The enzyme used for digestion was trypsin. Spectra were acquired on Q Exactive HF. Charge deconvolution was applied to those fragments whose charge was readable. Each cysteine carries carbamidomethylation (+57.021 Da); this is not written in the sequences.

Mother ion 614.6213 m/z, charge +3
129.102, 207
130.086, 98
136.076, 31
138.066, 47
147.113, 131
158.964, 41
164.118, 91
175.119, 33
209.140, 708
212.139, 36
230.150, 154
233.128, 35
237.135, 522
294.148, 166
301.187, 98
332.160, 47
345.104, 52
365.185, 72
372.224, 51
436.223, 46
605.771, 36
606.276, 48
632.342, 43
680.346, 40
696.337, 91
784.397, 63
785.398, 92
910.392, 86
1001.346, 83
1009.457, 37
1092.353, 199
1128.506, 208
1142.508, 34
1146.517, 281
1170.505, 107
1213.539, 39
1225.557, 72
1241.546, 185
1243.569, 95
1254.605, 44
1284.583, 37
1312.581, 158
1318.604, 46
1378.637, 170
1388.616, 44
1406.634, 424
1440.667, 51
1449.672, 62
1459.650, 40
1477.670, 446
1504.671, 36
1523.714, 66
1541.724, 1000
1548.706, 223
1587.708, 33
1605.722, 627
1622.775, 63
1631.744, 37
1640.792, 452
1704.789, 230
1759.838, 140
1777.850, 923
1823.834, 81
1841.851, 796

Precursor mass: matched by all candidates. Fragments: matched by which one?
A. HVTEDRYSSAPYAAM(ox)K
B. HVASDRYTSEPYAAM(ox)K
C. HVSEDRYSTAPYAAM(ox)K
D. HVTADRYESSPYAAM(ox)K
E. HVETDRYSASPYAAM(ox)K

Candidate D. Matching b and y ions: 14 for A, 13 for B, 13 for C, 16 for D and 13 for E.

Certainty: confident, 99%
Peak annotations: 129.102 is y1-H2O; 130.086 is y1-NH3; 136.076 is Imm-Y; 147.113 is y1; 209.140 is a2; 230.150 is y2-CH4SO; 237.135 is b2; 294.148 is y2; 301.187 is y3-CH4SO; 332.160 is b6-NH3++; 365.185 is y3; 372.224 is y4-CH4SO; 436.223 is y4; 632.342 is y6-CH4SO; 680.346 is b6; 696.337 is y6; 1128.506 is b10-H2O; 1146.517 is b10; 1225.557 is b11-H2O; 1243.569 is b11; 1254.605 is y11-CH4SO; 1318.604 is y11; 1378.637 is a12; 1388.616 is b12-H2O; 1406.634 is b12; 1440.667 is y13-CH4SO; 1449.672 is a13; 1459.650 is b13-H2O; 1477.670 is b13; 1504.671 is y13; 1541.724 is y14-CH4SO; 1548.706 is b14; 1587.708 is y14-H2O; 1605.722 is y14; 1631.744 is b15-CH4SO; 1640.792 is y15-CH4SO; 1704.789 is y15; 1841.851 is p